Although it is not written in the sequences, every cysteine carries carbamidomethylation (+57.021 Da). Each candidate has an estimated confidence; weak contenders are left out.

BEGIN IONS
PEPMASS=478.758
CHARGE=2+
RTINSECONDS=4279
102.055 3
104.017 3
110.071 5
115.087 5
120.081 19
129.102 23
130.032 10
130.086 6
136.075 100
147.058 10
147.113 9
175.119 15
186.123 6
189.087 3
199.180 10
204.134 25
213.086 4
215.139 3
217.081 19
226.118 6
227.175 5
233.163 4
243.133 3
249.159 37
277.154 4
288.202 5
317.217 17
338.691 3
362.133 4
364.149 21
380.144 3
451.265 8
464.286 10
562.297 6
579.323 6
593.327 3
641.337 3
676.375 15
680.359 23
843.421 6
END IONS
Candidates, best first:
  LYSEFLGK 70%
  LYSQ(deam)FLGK 20%
Another sequence also explains some of the peaks.
Observed mass: 955.501 Da
Fragment annotation (best match): 147.113 -> y1; 204.134 -> y2; 317.217 -> y3; 464.286 -> y4; 593.327 -> y5; 680.359 -> y6; 843.421 -> y7; 277.154 -> b2; 129.102 -> y1-H2O; 130.086 -> y1-NH3; 186.123 -> y2-H2O; 249.159 -> a2; 189.087 -> int. SE-CO; 217.081 -> int. SE; 362.133 -> int. YSE-H2O; 364.149 -> int. SEF; 380.144 -> int. YSE; 102.055 -> imm(E); 120.081 -> imm(F); 136.075 -> imm(Y)

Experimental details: Sample: Homo sapiens. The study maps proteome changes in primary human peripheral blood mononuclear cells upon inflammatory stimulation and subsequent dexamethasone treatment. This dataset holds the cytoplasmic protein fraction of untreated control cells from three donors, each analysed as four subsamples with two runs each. Sample details: material: peripheral blood mononuclear cells; treatment: untreated control; extract: cytoplasmic proteins; method: LC-MS/MS, Q Exactive. The protein sample was treated with trypsin for digestion. Fragmentation mode: HCD.